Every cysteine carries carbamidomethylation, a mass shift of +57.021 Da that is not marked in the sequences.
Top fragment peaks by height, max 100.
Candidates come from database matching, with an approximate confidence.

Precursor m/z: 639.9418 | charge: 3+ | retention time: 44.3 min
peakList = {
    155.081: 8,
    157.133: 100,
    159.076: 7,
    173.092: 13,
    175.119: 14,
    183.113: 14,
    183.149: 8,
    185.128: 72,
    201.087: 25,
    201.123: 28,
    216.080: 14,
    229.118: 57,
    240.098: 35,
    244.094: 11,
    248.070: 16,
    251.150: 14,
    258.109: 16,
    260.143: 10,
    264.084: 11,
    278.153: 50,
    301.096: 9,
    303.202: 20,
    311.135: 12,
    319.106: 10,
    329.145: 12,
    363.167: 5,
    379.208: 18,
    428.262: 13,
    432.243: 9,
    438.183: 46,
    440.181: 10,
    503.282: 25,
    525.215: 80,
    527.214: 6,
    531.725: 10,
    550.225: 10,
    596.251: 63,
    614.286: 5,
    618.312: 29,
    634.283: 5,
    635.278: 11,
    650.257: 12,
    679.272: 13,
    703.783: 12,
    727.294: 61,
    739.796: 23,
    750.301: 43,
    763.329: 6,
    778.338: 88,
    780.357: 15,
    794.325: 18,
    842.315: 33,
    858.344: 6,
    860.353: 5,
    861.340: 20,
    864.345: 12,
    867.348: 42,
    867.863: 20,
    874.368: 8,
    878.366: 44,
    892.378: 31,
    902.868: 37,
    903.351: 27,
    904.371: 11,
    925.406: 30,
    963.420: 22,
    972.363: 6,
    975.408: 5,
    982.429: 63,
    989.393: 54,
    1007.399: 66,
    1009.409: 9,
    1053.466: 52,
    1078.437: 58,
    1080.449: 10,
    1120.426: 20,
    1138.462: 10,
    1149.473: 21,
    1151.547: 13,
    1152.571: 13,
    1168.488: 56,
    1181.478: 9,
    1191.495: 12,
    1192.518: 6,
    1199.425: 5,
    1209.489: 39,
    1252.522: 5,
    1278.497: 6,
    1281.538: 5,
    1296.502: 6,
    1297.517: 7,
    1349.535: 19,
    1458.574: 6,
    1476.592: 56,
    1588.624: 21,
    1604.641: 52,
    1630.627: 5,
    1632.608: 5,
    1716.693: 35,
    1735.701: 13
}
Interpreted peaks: y2 +MK at 278.153, y3 +C at 438.183, y4 +S at 525.215, y5 +A at 596.251, y6 +M at 727.294, y7 +D at 842.315, y12 at 1476.592, y13 +Q at 1604.641, y14++ +E at 867.348, y15++ +A at 902.868, b2 +LA at 185.128, y2-H2O at 260.143, y12-H2O at 1458.574, y14-H2O++ at 858.344, a2 at 157.133, internal ASC-H2O at 301.096, internal AEQ-H2O at 311.135, internal ASC at 319.106, internal AEQ at 329.145, internal RYDD at 550.225
First choice: LAEQAERYDDMASCMK
Reliability: 99%
PTMs: only the fixed ones | Mass error: -1.6 ppm | Matched intensity: 33% | Measured neutral mass: 1916.804 Da

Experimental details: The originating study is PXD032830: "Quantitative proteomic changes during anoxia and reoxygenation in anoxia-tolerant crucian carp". Proteolytic enzyme: trypsin. The instrument used was Q Exactive.